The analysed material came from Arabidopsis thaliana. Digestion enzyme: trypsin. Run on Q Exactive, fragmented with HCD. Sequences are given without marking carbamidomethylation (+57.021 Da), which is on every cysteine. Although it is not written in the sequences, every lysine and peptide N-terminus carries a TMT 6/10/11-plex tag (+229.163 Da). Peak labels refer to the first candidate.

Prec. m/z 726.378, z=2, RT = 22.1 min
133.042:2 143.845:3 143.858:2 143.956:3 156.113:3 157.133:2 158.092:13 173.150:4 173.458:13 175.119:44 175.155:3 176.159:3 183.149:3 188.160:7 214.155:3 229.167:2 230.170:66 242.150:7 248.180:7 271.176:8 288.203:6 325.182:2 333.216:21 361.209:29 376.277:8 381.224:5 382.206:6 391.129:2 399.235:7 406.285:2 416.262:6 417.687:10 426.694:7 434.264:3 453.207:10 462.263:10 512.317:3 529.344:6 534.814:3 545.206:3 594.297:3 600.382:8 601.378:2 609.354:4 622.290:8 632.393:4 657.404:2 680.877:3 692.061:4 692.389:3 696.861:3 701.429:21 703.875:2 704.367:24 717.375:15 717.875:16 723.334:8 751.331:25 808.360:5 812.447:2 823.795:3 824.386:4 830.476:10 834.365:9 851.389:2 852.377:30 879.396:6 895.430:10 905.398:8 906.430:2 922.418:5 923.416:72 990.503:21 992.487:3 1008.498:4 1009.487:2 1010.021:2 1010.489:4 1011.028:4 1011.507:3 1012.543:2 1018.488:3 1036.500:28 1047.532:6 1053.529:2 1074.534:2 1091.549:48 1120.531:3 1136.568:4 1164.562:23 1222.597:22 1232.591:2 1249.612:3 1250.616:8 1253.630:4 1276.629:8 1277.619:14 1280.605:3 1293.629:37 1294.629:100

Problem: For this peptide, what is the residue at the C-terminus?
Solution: Residue: arginine (R).

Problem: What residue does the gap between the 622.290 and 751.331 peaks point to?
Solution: The gap comes to 129.041. The residue that fits is glutamate (E), residue mass 129.043.

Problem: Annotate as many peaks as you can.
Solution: 133.042: imm(C(cam)); 158.092: y1-17; 175.119: y1; 214.155: internal IQ-28; 230.170: intact tag; 242.150: internal IQ; 271.176: y2-17; 288.203: y2; 333.216: a1; 361.209: b1; 391.129: internal TCE; 399.235: y3-17; 416.262: y3; 434.264: a2; 462.263: b2; 512.317: y4-17; 529.344: y4; 594.297: a3; 600.382: y5; 622.290: b3; 701.429: y6; 717.375: precursor-18^2; 717.875: precursor-18^2 M+1; 723.334: a4; 751.331: b4; 824.386: a5; 830.476: y7; 834.365: b5-18; 852.377: b5; 905.398: b6-18; 923.416: b6; 990.503: y8; 1008.498: a7; 1018.488: b7-18; 1036.500: b7; 1074.534: y9-17; 1091.549: y9; 1136.568: a8; 1164.562: b8

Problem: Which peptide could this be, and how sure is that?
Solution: MTCETAIQLR
Match confidence: 99%
Competing matches: none in contention

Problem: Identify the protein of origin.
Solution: Anaerobic nitrite reductase AHB2 (AHB2, O24521), residues 73 to 82 (shared; other genes: 2).

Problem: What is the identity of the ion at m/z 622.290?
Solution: Identity of m/z 622.290: b3 - the first 3 residues (MTC), charge 1+.

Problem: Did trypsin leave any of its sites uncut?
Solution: No.

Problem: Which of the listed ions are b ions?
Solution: b1, b2, b3, b4, b5, b6, b7 and b8.